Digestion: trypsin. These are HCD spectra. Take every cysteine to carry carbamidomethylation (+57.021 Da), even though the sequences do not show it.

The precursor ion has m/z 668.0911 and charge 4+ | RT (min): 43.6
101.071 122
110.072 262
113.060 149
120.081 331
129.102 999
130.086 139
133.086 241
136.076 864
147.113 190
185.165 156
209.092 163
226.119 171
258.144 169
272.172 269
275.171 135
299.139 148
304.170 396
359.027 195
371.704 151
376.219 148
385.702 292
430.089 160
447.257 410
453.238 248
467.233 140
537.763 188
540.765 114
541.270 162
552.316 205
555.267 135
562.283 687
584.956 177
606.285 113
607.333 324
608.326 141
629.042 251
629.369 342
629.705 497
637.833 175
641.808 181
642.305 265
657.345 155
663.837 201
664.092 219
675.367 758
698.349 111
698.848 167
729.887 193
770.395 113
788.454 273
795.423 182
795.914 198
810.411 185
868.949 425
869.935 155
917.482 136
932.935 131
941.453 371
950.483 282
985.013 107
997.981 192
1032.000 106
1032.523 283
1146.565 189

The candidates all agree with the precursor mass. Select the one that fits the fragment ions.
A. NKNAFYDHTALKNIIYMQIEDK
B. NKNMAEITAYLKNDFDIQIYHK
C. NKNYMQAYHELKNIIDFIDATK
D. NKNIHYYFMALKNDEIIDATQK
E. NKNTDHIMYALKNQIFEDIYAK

D fits best. Matches among the b and y ions: 1 for A, 1 for B, 2 for C, 25 for D and 1 for E.

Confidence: high, 99%
Peaks accounted for:
  101.07 immonium Q
  110.07 immonium H
  120.08 immonium F
  129.10 y1-H2O
  130.09 y1-NH3
  136.08 immonium Y
  147.11 y1
  226.12 b2-NH3
  258.14 y2-NH3
  275.17 y2
  304.17 b5²⁺
  376.22 y3
  385.70 b6²⁺
  447.26 y4
  467.23 b7²⁺
  540.77 b8²⁺
  562.28 y5
  584.96 b14³⁺
  606.29 b9²⁺
  607.33 b5
  637.83 y11²⁺
  641.81 b10²⁺
  642.31 b10²⁺+i
  663.84 precursor-NH3⁴⁺
  664.09 precursor-NH3⁴⁺+i
  675.37 y6
  698.35 b11²⁺
  698.85 b11²⁺+i
  729.89 y13²⁺
  770.40 b6
  788.45 y7
  795.42 y14²⁺
  810.41 b13-H2O²⁺
  868.95 y15²⁺
  932.94 b15-NH3²⁺
  941.45 b15²⁺
  950.48 y16²⁺
  1032.52 y9
  1146.57 y10